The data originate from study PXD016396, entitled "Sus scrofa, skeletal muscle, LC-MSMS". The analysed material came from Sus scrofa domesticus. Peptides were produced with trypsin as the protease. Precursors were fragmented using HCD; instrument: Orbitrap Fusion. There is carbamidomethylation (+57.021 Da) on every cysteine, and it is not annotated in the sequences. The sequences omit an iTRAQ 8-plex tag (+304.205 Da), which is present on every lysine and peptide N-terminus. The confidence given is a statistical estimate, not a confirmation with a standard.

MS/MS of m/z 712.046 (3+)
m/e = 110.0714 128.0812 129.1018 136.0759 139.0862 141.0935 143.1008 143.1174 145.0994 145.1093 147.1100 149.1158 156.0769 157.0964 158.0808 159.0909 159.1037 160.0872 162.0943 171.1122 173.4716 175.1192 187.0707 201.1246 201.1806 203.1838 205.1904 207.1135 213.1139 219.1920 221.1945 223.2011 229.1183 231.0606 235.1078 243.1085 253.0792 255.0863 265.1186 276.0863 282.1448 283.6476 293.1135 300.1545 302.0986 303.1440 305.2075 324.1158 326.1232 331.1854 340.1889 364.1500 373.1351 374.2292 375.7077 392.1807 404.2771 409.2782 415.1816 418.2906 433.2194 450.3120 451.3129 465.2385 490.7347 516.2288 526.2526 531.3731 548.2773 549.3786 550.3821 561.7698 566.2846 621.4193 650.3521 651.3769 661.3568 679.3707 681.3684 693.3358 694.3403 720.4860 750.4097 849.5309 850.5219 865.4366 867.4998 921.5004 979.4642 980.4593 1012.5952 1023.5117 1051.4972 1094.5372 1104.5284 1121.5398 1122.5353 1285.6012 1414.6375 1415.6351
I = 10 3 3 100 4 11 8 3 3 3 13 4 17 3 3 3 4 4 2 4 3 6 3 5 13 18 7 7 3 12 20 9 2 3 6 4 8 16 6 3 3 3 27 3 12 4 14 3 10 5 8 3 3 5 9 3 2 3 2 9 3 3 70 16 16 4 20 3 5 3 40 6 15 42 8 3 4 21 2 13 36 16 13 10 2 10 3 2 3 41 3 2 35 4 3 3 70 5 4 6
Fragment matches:
ion	m/z
y1 +K	451.3129
y2 +V	550.3821
y3 +A	621.4193
y4 +V	720.4860
y5 +E	849.5309
y6 +Y	1012.5952
b1 +C	465.2385
b2 +T	566.2846
b3 +L	679.3707
b4 +A	750.4097
b5 +D	865.4366
b6 +D	980.4593
b7 +A	1051.4972
b8 +A	1122.5353
b9 +Y	1285.6012
b10 +E	1414.6375
b2-H2O	548.2773
b3-H2O	661.3568
b8-H2O	1104.5284
a3	651.3769
a8	1094.5372
internal-VA-CO	143.1174
internal-VA	171.1122
internal-AD	187.0707
internal-AY-CO	207.1135
internal-EV	229.1183
internal-DD	231.0606
internal-AY	235.1078
internal-YE-CO	265.1186
internal-YE	293.1135
internal-LAD	300.1545
internal-ADD	302.0986
internal-AYE	364.1500
internal-ADDA	373.1351
internal-YEV	392.1807
internal-LADD	415.1816
imm Y	136.0759
b10 iso1	1415.6351
Plausible peptides:
* CTLADDAAYEVAVK (prob. 0.99)
Molecular formula: C79[13C]14H152N22[15N]2O30S
Calculated mass: 2133.1237 Da
Intensity explained: 59%
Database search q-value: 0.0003
Order not fixed by the main ion series: none